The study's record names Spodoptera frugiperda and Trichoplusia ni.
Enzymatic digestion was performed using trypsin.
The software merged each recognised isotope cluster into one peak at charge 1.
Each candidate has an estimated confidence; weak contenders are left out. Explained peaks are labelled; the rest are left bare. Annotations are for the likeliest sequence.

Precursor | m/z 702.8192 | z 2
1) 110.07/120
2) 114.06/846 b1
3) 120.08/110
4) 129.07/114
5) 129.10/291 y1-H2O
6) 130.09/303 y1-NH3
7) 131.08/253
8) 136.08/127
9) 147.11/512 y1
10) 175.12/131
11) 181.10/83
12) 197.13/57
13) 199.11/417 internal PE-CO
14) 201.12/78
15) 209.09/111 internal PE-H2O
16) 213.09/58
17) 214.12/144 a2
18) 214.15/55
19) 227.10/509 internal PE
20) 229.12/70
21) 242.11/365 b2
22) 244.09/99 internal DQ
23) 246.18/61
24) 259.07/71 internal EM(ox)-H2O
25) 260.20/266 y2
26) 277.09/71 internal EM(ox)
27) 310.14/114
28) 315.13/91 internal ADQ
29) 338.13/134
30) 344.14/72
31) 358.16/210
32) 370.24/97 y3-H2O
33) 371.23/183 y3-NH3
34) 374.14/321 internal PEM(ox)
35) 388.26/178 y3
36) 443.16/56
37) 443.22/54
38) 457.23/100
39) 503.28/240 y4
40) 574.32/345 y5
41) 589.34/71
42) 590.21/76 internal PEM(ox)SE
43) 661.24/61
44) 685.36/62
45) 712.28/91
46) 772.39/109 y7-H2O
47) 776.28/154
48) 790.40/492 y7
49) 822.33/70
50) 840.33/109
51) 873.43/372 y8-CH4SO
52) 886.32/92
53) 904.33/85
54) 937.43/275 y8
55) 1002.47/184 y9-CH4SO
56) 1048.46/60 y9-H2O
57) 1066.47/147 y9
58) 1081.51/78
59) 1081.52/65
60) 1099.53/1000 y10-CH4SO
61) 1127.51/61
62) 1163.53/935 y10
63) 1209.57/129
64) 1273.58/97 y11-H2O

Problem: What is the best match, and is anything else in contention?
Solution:
1. (ac)-AQPEM(ox)SEADQIK, probability 99%

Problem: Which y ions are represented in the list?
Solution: y1, y2, y3, y4, y5, y7, y8, y9 and y10.

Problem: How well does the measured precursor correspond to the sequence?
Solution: m/z (calc) = 702.8192; error = 0.0 ppm.